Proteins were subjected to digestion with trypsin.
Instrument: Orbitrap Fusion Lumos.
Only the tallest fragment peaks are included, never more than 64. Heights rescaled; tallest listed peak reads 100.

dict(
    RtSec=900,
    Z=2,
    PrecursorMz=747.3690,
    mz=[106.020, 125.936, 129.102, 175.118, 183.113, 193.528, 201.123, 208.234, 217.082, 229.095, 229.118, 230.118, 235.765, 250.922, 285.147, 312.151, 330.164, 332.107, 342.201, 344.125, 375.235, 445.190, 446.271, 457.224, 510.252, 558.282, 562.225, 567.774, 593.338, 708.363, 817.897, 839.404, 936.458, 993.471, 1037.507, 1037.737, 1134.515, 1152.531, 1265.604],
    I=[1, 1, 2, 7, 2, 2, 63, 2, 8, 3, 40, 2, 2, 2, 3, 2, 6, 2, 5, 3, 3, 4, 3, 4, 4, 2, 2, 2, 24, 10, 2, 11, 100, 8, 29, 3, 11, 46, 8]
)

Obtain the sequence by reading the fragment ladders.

Precursor (2+) at m/z 747.3690: neutral mass 1492.723 Da.

y ions in order from the C-terminus, measured from water plus a proton (19.018):
y1 175.118: +156.100 = R
y3 375.235: +200.117 = a gap that may be L/I + S, or T + V (this step gives no order)
y4 446.271: +71.036 = A
y5 593.338: +147.067 = F
y6 708.363: +115.025 = D
y7 839.404: +131.041 = M
y8 936.458: +97.054 = P
y9 1037.507: +101.049 = T
y10 1152.531: +115.024 = D
y11 1265.604: +113.073 = L/I
The gap from the last y ion to the whole peptide (MH+) is 228.13, which corresponds to a gap that may be D + L/I, or E + V (this step gives no order)

b-ion series, N-terminus onward, starting at 1.007 (a proton):
b2 229.118: +228.111 = a gap that may be D + L/I, or E + V, or M + P (this step gives no order)
b3 342.201: +113.083 = L/I
b4 457.224: +115.023 = D

Partial sequence: (228.111 Da)LDTPMDFA(200.117 Da)R. I and L are not distinguished.

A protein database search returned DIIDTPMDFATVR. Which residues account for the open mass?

- DI: calculated 228.111, observed 228.111
- TV: calculated 200.116, observed 200.117
Its calculated mass is 1492.723 Da, and the precursor gives 1492.723.

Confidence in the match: 99%
Peaks accounted for: 175.12 = y1 | 375.24 = y3 | 446.27 = y4 | 593.34 = y5 | 708.36 = y6 | 839.40 = y7 | 936.46 = y8 | 1037.51 = y9 | 1152.53 = y10 | 1265.60 = y11 | 229.12 = b2 | 342.20 = b3 | 457.22 = b4 | 510.25 = y9-H2O^2 | 1134.52 = y10-H2O | 201.12 = a2 | 217.08 = DT internal | 330.16 = IDT internal | 344.13 = PMD internal